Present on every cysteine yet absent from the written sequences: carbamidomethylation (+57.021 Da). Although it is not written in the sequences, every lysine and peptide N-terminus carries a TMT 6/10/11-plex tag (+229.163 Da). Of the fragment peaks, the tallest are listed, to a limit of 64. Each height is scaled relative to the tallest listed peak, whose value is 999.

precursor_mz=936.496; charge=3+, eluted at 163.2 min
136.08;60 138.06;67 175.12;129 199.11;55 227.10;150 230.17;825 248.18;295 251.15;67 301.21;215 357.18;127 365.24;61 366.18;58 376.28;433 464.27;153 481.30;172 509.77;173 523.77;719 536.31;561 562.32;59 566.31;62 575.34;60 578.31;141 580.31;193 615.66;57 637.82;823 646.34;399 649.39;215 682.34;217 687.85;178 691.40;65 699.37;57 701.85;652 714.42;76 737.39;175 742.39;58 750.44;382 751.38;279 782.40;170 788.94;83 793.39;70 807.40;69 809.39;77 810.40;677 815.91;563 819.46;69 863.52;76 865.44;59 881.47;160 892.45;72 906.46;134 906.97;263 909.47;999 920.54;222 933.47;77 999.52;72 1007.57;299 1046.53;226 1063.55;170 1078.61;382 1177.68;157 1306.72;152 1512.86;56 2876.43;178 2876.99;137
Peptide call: AYW(+31.99)QVHLDQVEVASGLTLCK
Probability: 90%
Chemical formula: C120[13C]8H201N29[15N]2O37S | Matched intensity: 73% | Cleavages seen: 19 of 19 | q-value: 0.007 | Protein's organism: Homo sapiens | Precursor neutral mass: 2806.466 Da | Order not fixed by the main ion series: none
Fragment assignments:
- b5, 909.47
- whole tag, 230.17
- b8++, 637.82
- b6++, 523.77
- b4, 810.40
- b9++, 701.85
- b11++, 815.91
- y2, 536.31
- y1, 376.28
- y4, 750.44
- y8, 1078.61
- y7, 1007.57
- b10++, 751.38
- b6, 1046.53
- y6, 920.54
- b3, 682.34
- b1, 301.21
- y3, 649.39
- b7++, 580.31
- a4, 782.40
- a5, 881.47
- y9, 1177.68
- b2, 464.27
- y10, 1306.72
- internal-LDQ, 357.18
- y5, 863.52
- b5-NH3, 892.45
- b11-NH3++, 807.40
- internal-HL, 251.15
- imm(Y), 136.08
- b12++, 865.44
- b10-H2O++, 742.39
- internal-HLD, 366.18

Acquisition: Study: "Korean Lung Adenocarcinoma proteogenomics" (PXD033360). Derived from Homo sapiens. Experimental condition: material: lung tissue; clinical group: never-smoker lung adenocarcinoma without EGFR or ALK alteration; extract: tryptic peptides, high-pH reversed-phase fraction, global proteome; fraction: 11. Enzymatic digestion was performed using trypsin. The measurements used Q Exactive as the mass spectrometer and HCD for fragmentation.